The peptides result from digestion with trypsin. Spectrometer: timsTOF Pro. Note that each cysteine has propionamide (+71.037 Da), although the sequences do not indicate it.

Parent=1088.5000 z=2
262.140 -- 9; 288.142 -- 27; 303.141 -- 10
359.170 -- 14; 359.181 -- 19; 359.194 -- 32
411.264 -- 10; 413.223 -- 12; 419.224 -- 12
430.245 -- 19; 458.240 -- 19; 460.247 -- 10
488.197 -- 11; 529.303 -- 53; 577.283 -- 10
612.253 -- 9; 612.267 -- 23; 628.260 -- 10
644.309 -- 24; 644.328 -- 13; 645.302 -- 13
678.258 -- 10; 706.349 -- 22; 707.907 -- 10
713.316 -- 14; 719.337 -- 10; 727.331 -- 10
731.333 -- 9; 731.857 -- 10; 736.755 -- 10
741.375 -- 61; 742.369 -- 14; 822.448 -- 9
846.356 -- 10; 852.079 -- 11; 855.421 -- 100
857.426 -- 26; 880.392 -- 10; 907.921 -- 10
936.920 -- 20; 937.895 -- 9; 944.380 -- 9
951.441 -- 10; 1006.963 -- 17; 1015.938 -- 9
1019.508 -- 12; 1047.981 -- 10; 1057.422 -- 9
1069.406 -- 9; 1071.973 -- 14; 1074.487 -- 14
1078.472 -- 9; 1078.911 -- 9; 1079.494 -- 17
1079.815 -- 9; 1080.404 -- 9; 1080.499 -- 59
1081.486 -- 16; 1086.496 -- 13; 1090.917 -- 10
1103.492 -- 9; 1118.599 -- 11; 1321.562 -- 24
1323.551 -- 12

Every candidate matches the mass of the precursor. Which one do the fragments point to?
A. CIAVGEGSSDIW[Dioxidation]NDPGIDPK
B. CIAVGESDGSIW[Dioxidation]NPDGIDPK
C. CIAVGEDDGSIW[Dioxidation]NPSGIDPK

Result: B, CIAVGESDGSIW[Dioxidation]NPDGIDPK.

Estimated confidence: 85%
Interpreted peaks:
y3	359.194
y5	529.303
y6	644.328
y7	741.375
y8	855.421
b2	288.142
b3	359.170
b4	458.240
b6	644.309
b7	731.333
b8	846.356
b11	1103.492
b12	1321.562
b7-18	713.316
a4	430.245
parent-18^2	1079.494